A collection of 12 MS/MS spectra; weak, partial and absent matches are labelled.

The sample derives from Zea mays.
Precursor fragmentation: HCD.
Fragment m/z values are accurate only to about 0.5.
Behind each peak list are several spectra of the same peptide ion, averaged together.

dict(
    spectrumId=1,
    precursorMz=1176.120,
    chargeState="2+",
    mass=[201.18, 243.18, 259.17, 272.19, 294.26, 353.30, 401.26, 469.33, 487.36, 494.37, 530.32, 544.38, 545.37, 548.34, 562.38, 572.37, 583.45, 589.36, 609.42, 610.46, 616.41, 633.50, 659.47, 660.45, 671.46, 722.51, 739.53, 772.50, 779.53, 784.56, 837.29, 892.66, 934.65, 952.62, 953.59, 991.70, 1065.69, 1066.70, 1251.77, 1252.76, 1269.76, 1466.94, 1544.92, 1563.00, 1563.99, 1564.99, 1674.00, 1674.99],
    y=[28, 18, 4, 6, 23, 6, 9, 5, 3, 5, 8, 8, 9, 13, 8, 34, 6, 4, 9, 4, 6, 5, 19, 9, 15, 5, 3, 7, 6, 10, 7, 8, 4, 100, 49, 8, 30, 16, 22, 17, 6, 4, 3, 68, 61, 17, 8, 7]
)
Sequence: AEIEFAQPTLWLPALVYDFK
Reliability: probable
Ions assigned:
b2 201.18
y2 294.26
a5 562.38
y4 572.37
a6 633.50
y5 671.46
b7-NH3 772.50
y6 784.56
y14-H2O++ 837.29
y8-H2O 934.65
y8 952.62
y8 isotope 953.59
y9 1065.69
y9 isotope 1066.70
y10 1251.77
y10 isotope 1252.76
b11-NH3 1269.76
y13-H2O 1544.92
y13 1563.00
y13 isotope 1563.99
y14-NH3 1674.00
y14-NH3 isotope 1674.99

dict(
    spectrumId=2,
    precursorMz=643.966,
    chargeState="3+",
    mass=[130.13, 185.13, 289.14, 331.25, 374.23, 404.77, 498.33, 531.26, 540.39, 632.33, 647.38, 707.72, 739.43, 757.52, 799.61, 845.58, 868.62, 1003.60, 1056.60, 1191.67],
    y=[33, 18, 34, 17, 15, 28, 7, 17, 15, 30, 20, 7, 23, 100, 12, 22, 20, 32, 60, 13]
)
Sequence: DDHAYHSTGTDEIVELK
Reliability: probable
Ions assigned:
y1-NH3 130.13
b7-H2O++ 404.77
y13+++ 498.33
b6 739.43
y7 845.58
y9 1003.60
y11 1191.67

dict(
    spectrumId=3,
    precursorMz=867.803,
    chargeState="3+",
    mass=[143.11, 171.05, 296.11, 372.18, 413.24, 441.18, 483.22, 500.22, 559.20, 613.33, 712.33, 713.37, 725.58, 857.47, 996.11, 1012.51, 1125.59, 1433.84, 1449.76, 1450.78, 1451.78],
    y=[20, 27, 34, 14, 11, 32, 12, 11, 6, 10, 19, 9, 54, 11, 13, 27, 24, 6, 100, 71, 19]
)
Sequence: AVINSGAPFPVVPQVISVNPTHW(ox)R
Reliability: probable
Ions assigned:
a2 143.11
b2 171.05
b7 613.33
y5 712.33
y5 isotope 713.37
y12++ 725.58
b9 857.47
y8 1012.51
y9 1125.59
y12 1449.76
y12 isotope 1450.78

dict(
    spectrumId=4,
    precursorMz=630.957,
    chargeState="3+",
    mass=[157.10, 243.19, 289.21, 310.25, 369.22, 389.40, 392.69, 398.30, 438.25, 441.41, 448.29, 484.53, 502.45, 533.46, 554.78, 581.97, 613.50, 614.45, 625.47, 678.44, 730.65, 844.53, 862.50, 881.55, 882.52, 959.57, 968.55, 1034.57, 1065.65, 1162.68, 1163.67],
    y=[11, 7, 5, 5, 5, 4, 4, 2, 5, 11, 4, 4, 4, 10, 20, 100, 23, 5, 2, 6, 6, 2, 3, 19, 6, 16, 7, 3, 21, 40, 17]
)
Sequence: DNPSNSNPPSPHLTNDGK
Reliability: probable
Ions assigned:
b3-NH3 310.25
y7++ 392.69
y8++ 441.41
y10++ 533.46
y11++ 581.97
b16++ 844.53
y8 881.55
y8 isotope 882.52
y9 968.55
y10 1065.65
y11 1162.68
y11 isotope 1163.67

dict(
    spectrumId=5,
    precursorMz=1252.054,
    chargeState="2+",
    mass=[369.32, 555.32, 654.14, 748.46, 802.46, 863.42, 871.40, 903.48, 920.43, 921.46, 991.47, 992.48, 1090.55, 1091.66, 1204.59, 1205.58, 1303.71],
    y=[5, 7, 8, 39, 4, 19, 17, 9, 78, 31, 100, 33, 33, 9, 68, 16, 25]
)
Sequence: AAQLEENDGGSQVNVAGDDETPMR
Reliability: probable
Ions assigned:
y6 748.46
y7 863.42
b8 871.40
y8-NH3 903.48
y8 920.43
y8 isotope 921.46
y9 991.47
y9 isotope 992.48
y10 1090.55
y10 isotope 1091.66
y11 1204.59
y11 isotope 1205.58
y12 1303.71

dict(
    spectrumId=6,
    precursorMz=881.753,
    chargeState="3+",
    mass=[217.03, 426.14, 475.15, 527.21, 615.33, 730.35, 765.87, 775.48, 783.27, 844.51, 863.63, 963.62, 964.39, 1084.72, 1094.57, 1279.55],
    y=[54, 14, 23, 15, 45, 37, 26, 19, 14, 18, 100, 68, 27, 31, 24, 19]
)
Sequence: DEETN(deam)QTVIEGM(ox)GELHLDIIVDR
Reliability: uncertain
Could also be: DEETNQ(deam)TVIEGM(ox)GELHLDIIVDR - outside chance
Ions assigned (top candidate):
a2 217.03
b4 475.15
y5 615.33
y6 730.35
b14++ 775.48
y15++ 863.63
y17++ 963.62
y19++ 1084.72
y11 1279.55

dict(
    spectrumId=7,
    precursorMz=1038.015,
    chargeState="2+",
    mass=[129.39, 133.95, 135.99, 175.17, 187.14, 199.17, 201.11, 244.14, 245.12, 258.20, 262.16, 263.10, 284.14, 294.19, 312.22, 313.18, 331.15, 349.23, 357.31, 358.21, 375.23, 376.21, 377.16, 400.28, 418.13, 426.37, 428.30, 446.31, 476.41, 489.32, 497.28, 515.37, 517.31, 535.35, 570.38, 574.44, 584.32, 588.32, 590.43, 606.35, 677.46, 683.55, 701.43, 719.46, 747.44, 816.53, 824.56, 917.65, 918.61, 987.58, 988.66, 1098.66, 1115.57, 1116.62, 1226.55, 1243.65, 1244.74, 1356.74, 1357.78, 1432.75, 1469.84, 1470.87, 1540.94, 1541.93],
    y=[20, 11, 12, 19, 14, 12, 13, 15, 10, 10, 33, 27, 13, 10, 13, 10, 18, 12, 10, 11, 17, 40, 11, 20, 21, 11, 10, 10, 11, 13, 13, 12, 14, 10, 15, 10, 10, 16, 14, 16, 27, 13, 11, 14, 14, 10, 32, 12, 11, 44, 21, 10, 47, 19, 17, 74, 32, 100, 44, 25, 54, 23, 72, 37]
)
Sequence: C(cam)TSSVAILQQYFSNTISR
Reliability: secure
Ions assigned:
imm(Y) 135.99
y1 175.17
b2-H2O 244.14
b2 or y2 262.16
b3-H2O 331.15
b3 349.23
y3-H2O 357.31
y3-NH3 358.21
y3 375.23
b4-H2O 418.13
y4 476.41
b5-H2O 517.31
b5 535.35
b6-H2O 588.32
y5 590.43
b6 606.35
y6 677.46
b7-H2O 701.43
b7 719.46
y7 824.56
y8 987.58
y8 isotope 988.66
y9 1115.57
y9 isotope 1116.62
y10 1243.65
y10 isotope 1244.74
y11 1356.74
y11 isotope 1357.78
y12 1469.84
y12 isotope 1470.87
y13 1540.94
y13 isotope 1541.93

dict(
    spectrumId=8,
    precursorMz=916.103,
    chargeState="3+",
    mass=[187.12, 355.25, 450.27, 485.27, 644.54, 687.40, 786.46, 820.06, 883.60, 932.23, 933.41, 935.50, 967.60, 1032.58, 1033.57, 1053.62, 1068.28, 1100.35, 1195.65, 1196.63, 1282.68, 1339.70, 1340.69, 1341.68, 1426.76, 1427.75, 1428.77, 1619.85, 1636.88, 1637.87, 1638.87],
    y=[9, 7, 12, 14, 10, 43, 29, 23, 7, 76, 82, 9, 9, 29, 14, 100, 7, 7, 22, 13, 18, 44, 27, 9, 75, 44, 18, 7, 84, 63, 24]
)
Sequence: DIDWLPGSPEPISGSYVFVC(cam)SHQR
Reliability: probable
Ions assigned:
y5 687.40
y6 786.46
y15++ 883.60
y16++ 932.23
y7 933.41
y8 1032.58
y8 isotope 1033.57
y20-H2O++ 1100.35
y9 1195.65
y9 isotope 1196.63
y10 1282.68
y11 1339.70
y11 isotope 1340.69
y12 1426.76
y12 isotope 1427.75
y14-NH3 1619.85
y14 1636.88
y14 isotope 1637.87

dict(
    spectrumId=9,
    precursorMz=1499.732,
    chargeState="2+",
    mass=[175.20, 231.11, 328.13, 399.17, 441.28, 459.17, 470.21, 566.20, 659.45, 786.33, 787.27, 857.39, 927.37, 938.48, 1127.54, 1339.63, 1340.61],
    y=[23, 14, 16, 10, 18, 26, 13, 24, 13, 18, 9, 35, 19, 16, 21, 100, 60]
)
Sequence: EVVTELDAVAGFSEIVPDTVVFDDFER
Reliability: probable
Ions assigned:
y1 175.20
b3 328.13
y4 566.20
b7 786.33
b7 isotope 787.27
b8 857.39
y7 927.37
b9-H2O 938.48
y9 1127.54
y11 1339.63
y11 isotope 1340.61

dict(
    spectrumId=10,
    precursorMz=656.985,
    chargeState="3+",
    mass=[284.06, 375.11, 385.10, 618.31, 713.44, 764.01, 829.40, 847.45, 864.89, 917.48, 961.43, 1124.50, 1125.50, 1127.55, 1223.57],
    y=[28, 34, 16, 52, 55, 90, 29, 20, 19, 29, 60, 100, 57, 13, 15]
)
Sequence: ELAETDSVYDTEKLAER
Reliability: probable
Ions assigned:
y3 375.11
y12++ 713.44
y13++ 764.01
y7-NH3 829.40
y8 961.43
y9 1124.50
y9 isotope 1125.50
y10 1223.57

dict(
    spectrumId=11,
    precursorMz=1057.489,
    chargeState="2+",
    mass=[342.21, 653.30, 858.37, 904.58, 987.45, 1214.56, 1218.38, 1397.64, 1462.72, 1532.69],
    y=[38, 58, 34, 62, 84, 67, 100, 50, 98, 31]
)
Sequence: ELPQNAPNSM(ox)QTDIAEDPK
Reliability: uncertain
Ions assigned:
y3-NH3 342.21
b6 653.30
y14 1532.69

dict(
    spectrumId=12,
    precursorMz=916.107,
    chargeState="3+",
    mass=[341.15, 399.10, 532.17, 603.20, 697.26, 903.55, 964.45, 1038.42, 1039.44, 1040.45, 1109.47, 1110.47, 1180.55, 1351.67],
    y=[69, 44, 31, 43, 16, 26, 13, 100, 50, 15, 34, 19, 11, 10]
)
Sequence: (ac)-ATTTDAAPVAPVEEGNAAPAAAEEEPPK
Reliability: probable
Ions assigned:
y3 341.15
b4-H2O 399.10
b5 532.17
b6 603.20
y18++ or b19++ 903.55
y10 or b11 1038.42
y11 1109.47
y11 isotope 1110.47
y12 1180.55
y14 1351.67